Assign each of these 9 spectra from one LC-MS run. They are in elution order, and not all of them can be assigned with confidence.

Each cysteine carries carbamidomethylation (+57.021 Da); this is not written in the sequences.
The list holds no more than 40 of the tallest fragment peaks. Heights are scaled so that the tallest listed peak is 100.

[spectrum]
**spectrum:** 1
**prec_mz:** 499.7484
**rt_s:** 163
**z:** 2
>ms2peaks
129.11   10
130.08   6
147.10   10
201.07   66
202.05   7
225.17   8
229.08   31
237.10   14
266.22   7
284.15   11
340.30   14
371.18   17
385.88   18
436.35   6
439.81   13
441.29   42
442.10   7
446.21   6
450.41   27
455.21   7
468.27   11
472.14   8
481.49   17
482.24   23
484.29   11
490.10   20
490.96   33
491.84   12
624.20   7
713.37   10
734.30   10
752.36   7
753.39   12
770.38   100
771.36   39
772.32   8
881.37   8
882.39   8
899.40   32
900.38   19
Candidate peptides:
1) VQ[+0.9840]GNDISHK | 0.99
Modified residues: deamidation on Q2
Monoisotopic mass: 997.4829 Da
Mass error: -0.6 ppm
Share of listed intensity explained: 71%
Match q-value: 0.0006
Stretches of unproven order: N4-D5
Ions assigned:
m/z 129.11: y(1)-H2O+
m/z 147.10: y(1)+
m/z 201.07: a(2)+
m/z 229.08: b(2)+
m/z 266.22: y(2)-H2O+
m/z 284.15: y(2)+
m/z 371.18: y(3)+
m/z 385.88: y(7)++
m/z 441.29: y(8)-H2O++
m/z 450.41: y(8)++
m/z 484.29: y(4)+
m/z 490.96: prec-H2O++
m/z 713.37: y(6)+
m/z 752.36: y(7)-H2O+
m/z 753.39: y(7)-NH3+
m/z 770.38: y(7)+
m/z 771.36: y(7)+ isotope
m/z 881.37: y(8)-H2O+
m/z 899.40: y(8)+
m/z 900.38: y(8)+ isotope

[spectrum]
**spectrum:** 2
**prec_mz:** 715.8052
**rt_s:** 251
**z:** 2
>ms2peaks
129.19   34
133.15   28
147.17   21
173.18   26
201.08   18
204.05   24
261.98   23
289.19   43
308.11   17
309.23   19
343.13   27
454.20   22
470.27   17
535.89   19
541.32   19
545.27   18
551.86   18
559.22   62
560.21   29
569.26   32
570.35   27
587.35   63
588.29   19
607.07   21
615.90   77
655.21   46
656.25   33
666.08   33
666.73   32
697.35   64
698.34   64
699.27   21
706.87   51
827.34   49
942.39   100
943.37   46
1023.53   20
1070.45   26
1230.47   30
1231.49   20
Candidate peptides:
1) VTCKN[+0.9840]GQ[+0.9840]GNCYK | 0.50
2) VTCKN[+0.9840]GQGN[+0.9840]CYK | 0.45
Ions assigned for the leading candidate:
m/z 129.19: y(1)-H2O+
m/z 147.17: y(1)+
m/z 173.18: a(2)+
m/z 201.08: b(2)+
m/z 343.13: b(3)-H2O+
m/z 470.27: y(3)+
m/z 535.89: y(9)++
m/z 587.35: b(5)-NH3+
m/z 588.29: b(5)-NH3+ isotope
m/z 615.90: y(10)++
m/z 666.08: y(11)++
m/z 706.87: prec-H2O++
m/z 827.34: y(7)+
m/z 942.39: y(8)+
m/z 943.37: y(8)+ isotope
m/z 1070.45: y(9)+
m/z 1230.47: y(10)+
m/z 1231.49: y(10)+ isotope

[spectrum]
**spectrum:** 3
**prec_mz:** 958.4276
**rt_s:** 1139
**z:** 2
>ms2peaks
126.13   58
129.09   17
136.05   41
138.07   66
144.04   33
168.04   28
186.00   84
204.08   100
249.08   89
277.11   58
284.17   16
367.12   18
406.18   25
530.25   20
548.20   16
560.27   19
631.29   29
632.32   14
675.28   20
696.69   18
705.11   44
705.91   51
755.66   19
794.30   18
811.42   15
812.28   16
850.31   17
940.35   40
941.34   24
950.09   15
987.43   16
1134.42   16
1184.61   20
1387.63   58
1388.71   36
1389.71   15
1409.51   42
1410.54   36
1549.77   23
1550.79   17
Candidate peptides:
1) YLETPGDENEHAHFQ[+0.9840]K | 0.80
Ions assigned:
m/z 129.09: y(1)-H2O+
m/z 249.08: a(2)+
m/z 277.11: b(2)+
m/z 406.18: b(3)+
m/z 560.27: y(4)+
m/z 631.29: y(5)+
m/z 632.32: y(5)+ isotope
m/z 705.11: y(12)++
m/z 811.42: y(14)-H2O++
m/z 1409.51: y(12)+
m/z 1410.54: y(12)+ isotope

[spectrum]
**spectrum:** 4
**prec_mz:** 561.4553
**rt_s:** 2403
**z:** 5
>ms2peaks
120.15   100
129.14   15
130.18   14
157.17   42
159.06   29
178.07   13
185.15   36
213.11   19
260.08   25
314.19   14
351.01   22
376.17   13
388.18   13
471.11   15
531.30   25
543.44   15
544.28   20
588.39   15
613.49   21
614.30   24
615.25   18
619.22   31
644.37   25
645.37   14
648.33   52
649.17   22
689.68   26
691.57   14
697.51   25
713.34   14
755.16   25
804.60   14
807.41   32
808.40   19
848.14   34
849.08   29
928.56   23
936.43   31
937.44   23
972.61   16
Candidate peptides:
1) WQQGNVFSCSVMHEALHN[+0.9840]HYTQK via the M+1 peak | 0.80
Ions assigned:
m/z 120.15: immonium F
m/z 129.14: y(1)-H2O+
m/z 159.06: immonium W
m/z 376.17: y(3)+
m/z 614.30: b(5)+
m/z 619.22: y(15)+++
m/z 648.33: y(16)+++
m/z 689.68: y(11)++
m/z 697.51: y(17)+++
m/z 713.34: b(6)+
m/z 848.14: y(14)++
m/z 928.56: y(7)+ or y(15)++

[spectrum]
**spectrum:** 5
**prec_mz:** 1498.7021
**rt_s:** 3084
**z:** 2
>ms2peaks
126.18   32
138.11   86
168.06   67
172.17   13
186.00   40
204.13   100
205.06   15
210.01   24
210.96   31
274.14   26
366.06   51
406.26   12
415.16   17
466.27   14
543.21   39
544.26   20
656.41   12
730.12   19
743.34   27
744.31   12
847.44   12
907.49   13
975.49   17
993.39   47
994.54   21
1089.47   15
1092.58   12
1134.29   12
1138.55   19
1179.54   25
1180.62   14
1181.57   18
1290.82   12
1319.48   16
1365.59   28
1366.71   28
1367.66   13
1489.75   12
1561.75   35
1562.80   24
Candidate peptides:
1) NGNELSDFQTNVDPVGESVSYSIHSTAK via the M+1 peak | 0.90
Modified residues: none
Monoisotopic mass: 2994.3843 Da
Share of listed intensity explained: 41%
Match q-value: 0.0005
Stretches of unproven order: N1-G2, N3-E4, L5-D7, F8-V12, P14-V15, G16-E17, S20-Y21, S25-K28
Ions assigned:
m/z 172.17: b(2)+
m/z 406.26: y(4)+
m/z 415.16: b(4)+
m/z 543.21: y(5)+
m/z 656.41: y(6)+
m/z 730.12: b(7)+
m/z 743.34: y(7)+
m/z 744.31: y(7)+ isotope
m/z 975.49: y(9)-H2O+
m/z 993.39: y(9)+
m/z 994.54: y(9)+ isotope
m/z 1089.47: b(10)-NH3+
m/z 1092.58: y(10)+
m/z 1179.54: y(11)+
m/z 1180.62: y(11)+ isotope
m/z 1319.48: b(12)+
m/z 1365.59: y(13)+
m/z 1366.71: y(13)+ isotope
m/z 1561.75: y(15)+
m/z 1562.80: y(15)+ isotope

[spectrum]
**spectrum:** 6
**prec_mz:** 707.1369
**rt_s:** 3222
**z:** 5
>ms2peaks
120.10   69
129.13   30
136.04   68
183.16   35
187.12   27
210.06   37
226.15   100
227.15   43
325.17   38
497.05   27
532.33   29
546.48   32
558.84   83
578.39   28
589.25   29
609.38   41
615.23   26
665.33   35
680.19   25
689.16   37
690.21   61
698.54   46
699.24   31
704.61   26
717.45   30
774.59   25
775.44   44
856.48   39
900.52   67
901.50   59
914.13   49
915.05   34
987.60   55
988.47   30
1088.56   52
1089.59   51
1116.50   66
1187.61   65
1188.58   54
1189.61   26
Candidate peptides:
1) YASERN[+0.9840]GVNVISGPIFDYDYDGLHDTEDKIK | 0.75
2) YASERNGVN[+0.9840]VISGPIFDYDYDGLHDTEDKIK | 0.10
Ions assigned for the leading candidate:
m/z 120.10: immonium F
m/z 129.13: y(1)-H2O+
m/z 136.04: immonium Y
m/z 497.05: b(9)++
m/z 546.48: b(10)++
m/z 578.39: y(10)++
m/z 589.25: b(5)-H2O+
m/z 615.23: y(5)-NH3+
m/z 717.45: y(12)++
m/z 856.48: y(14)++
m/z 914.13: y(15)++
m/z 987.60: y(16)++

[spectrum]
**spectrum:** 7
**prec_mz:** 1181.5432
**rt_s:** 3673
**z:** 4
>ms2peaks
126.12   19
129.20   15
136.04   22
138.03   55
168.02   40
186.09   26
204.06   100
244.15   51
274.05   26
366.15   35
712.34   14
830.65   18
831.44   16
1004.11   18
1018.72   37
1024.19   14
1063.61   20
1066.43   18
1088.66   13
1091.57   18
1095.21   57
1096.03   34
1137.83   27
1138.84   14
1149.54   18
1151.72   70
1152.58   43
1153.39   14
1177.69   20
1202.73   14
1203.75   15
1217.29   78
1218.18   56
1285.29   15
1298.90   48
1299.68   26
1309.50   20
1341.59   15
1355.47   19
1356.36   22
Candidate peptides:
1) TN[+0.9840]TFRPTMPEEVTRPNYPGIMYLQSDFDLGCTCDDKVEPK | 0.55
2) TNTFRPTMPEEVTRPNYPGIMYLQSDFDLGCTCDDKVEPK via the M+1 peak | 0.15
3) TNTFRPTMPEEVTRPN[+0.9840]YPGIMYLQSDFDLGCTCDDKVEPK | 0.05
Ions assigned for the leading candidate:
m/z 129.20: y(1)-H2O+
m/z 136.04: immonium Y
m/z 244.15: y(2)+
m/z 830.65: y(7)+
m/z 1018.72: b(17)++
m/z 1091.57: y(9)+
m/z 1151.72: b(20)++
m/z 1217.29: b(21)++
m/z 1298.90: b(33)+++ or b(22)++
m/z 1355.47: b(23)++

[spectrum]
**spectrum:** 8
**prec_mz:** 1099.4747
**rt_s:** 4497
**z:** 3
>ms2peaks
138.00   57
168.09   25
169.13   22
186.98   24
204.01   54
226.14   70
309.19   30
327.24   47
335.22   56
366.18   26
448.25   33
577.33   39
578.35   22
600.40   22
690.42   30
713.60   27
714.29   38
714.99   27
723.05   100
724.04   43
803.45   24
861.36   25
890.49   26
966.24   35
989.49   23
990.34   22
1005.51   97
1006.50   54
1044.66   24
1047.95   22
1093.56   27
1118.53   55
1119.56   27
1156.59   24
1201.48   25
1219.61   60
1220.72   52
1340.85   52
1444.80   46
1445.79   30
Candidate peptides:
1) AEGTEEGGEEEDDEEMDPQTIDSLIELSTK | 0.90
Modified residues: none
Monoisotopic mass: 3295.3933 Da
Mass error: +2.7 ppm
Share of listed intensity explained: 57%
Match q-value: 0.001
Stretches of unproven order: A1-E6, E11-D17, P18-Q19, T20-I21, S28-K30
Ions assigned:
m/z 168.09: y(3)++
m/z 309.19: b(6)++
m/z 335.22: y(3)+
m/z 366.18: b(8)++
m/z 448.25: y(4)+
m/z 577.33: y(5)+
m/z 690.42: y(6)+
m/z 723.05: y(13)++
m/z 803.45: y(7)+
m/z 890.49: y(8)+
m/z 989.49: b(10)+
m/z 1005.51: y(9)+
m/z 1006.50: y(9)+ isotope
m/z 1093.56: prec-H2O+++
m/z 1118.53: y(10)+ or b(11)+
m/z 1219.61: y(11)+
m/z 1220.72: y(11)+ isotope
m/z 1340.85: y(24)++
m/z 1444.80: y(13)+
m/z 1445.79: y(13)+ isotope

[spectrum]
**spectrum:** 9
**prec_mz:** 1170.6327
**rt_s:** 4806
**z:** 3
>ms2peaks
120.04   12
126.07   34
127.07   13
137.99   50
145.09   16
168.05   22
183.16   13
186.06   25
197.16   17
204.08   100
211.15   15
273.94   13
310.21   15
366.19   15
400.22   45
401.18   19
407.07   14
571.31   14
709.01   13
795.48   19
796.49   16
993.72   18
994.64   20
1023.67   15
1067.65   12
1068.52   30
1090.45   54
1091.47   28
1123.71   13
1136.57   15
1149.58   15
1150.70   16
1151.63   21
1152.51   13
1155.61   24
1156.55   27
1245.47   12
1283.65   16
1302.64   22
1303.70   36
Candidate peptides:
1) AAVPIVNLKDELLFPSWEALFSGSEGPLKPGAR via the M+1 peak | 0.35
2) AAVPIVN[+0.9840]LKDELLFPSWEALFSGSEGPLKPGAR | 0.05
Ions assigned for the leading candidate:
m/z 120.04: immonium F
m/z 400.22: y(4)+
m/z 795.48: y(8)+
m/z 993.72: y(19)++
m/z 1068.52: y(11)+
m/z 1123.71: y(21)++
m/z 1150.70: b(11)+
m/z 1155.61: y(12)+
m/z 1302.64: y(13)+

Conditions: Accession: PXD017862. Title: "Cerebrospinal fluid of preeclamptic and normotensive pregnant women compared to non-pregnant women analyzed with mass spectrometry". The sample comes from Homo sapiens. Sample conditions: material: cerebrospinal fluid. The digestion used trypsin. Tandem mass spectra were obtained on Orbitrap Fusion Lumos by means of HCD fragmentation. Fragment tolerance: 0.5 m/z.